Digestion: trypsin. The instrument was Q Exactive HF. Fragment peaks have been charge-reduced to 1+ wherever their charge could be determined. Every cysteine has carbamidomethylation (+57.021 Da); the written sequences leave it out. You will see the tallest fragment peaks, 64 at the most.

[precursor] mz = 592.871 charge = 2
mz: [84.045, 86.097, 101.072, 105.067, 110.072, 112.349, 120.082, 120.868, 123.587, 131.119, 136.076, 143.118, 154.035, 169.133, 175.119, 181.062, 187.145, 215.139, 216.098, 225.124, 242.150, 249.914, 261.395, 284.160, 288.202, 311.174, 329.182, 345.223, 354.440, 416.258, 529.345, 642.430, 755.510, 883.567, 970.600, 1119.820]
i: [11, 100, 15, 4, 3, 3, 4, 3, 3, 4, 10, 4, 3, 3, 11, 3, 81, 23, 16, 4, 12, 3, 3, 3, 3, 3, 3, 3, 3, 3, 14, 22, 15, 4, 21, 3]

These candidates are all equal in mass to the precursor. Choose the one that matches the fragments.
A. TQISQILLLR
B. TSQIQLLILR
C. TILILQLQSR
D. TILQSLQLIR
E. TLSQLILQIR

Answer: E, TLSQLILQIR. Matches among the b and y ions: 3 for A, 3 for B, 3 for C, 6 for D and 9 for E.

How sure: 0.99
Labelled peaks:
- 84.045: Imm-Q-NH3
- 86.097: Imm-L/I
- 101.072: Imm-Q
- 175.119: y1
- 187.145: a2
- 215.139: b2
- 216.098: int. SQ
- 242.150: int. QL
- 284.160: b3-H2O
- 288.202: y2
- 329.182: int. LSQ
- 416.258: y3
- 529.345: y4
- 642.430: y5
- 755.510: y6
- 883.567: y7
- 970.600: y8